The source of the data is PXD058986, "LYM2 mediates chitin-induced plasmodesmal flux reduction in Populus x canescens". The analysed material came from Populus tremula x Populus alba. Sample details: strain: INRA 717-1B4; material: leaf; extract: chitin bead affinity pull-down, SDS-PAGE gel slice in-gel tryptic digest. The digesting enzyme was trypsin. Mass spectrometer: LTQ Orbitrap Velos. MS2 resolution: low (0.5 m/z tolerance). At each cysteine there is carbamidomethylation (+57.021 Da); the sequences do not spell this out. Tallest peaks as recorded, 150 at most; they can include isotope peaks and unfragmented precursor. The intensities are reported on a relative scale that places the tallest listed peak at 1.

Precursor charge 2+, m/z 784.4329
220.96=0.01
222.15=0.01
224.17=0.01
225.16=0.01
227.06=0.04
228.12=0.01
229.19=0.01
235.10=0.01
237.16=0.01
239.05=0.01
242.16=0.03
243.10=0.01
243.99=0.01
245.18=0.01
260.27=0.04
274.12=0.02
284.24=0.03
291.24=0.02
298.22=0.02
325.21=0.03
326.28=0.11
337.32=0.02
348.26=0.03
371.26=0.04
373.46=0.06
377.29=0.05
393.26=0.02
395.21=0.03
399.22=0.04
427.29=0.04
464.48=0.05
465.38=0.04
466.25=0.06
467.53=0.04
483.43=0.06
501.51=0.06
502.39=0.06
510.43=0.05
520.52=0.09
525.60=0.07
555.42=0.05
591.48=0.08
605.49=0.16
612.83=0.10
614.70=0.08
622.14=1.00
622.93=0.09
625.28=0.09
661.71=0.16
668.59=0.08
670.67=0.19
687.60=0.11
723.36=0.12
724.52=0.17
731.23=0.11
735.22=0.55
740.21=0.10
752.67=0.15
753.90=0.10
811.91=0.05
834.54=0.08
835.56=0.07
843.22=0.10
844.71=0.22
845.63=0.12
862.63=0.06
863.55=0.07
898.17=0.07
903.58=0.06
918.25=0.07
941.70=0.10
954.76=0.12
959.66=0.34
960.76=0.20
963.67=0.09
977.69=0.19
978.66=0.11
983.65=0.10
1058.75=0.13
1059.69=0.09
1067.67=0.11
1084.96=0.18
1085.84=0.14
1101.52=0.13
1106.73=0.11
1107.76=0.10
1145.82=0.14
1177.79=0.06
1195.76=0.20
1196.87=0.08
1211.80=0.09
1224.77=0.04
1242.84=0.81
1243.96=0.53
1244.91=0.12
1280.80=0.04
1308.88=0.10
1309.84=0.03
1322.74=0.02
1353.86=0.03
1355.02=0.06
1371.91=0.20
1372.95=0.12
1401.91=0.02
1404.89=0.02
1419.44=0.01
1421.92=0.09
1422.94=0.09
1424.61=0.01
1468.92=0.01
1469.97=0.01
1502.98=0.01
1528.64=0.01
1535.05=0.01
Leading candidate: VPEPSVDETIQILK (99%)
Mods: none
Formula: C70H118N16O24
Calculated monoisotopic mass: 1566.8505 Da
Precursor error: +0.5 ppm
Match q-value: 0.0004
Measured neutral mass: 1566.851 Da
Peak identities: {"260.27": "y2", "373.46": "y3", "501.51": "y4", "614.70": "y5", "844.71": "y7", "959.66": "y8", "1058.75": "y9", "1145.82": "y10", "1242.84": "y11", "622.14": "y11^2+", "1371.91": "y12", "735.22": "y13^2+", "326.28": "b3", "510.43": "b5", "724.52": "b7", "1067.67": "b10", "1195.76": "b11", "1308.88": "b12", "1421.92": "b13", "483.43": "y4-H2O", "941.70": "y8-H2O", "1224.77": "y11-H2O", "1353.86": "y12-H2O", "591.48": "b6-H2O", "1177.79": "b11-H2O", "1404.89": "b13-NH3", "1280.80": "a12", "845.63": "y7 isotope", "960.76": "y8 isotope", "1059.69": "y9 isotope", "1196.87": "b11 isotope", "1243.96": "y11 isotope", "1309.84": "b12 isotope", "1372.95": "y12 isotope", "1422.94": "b13 isotope"}